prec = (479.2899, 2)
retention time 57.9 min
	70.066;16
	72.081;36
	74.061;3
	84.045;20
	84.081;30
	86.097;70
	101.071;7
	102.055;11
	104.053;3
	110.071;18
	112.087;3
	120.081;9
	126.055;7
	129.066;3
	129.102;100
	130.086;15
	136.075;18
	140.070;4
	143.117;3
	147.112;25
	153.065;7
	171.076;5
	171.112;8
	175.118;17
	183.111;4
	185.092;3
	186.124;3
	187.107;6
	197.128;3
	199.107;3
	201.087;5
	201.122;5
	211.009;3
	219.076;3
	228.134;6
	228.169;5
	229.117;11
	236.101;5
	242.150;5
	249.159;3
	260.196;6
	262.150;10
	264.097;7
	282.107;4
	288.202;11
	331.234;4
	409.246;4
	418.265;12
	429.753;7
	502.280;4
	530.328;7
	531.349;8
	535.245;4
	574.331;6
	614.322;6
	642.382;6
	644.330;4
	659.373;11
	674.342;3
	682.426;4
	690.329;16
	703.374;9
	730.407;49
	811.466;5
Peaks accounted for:
175.118 → y1 +R
288.202 → y2 +L
530.328 → y4 +LE
659.373 → y5 +E
730.407 → y6 +A
429.753 → y7++ +K
228.169 → b2 +VK
72.081 → imm. V
84.045 → imm. E-H2O
84.081 → imm. K-NH3
86.097 → imm. L/I
102.055 → imm. E
112.087 → imm. R-NH3
Call: VKAELELR
P(correct): 98%
Theoretical neutral mass: 956.5655 Da | Matched intensity: 39% | Bonds covered: 6 of 7 | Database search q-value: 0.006 | Protein: [F-actin]-monooxygenase MICAL3 (Mical3, Q8CJ19) | Protein positions: 1122-1129 | Taxon: Mus musculus | Measured neutral mass: 956.565 Da

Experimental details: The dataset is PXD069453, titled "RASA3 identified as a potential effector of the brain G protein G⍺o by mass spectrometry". The sample material stems from Mus musculus. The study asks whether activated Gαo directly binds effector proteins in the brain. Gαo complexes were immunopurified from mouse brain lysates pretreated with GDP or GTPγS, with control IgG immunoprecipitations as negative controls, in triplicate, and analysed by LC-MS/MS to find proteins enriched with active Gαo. The enzyme used for digestion was trypsin. Spectrometer: Q Exactive Plus.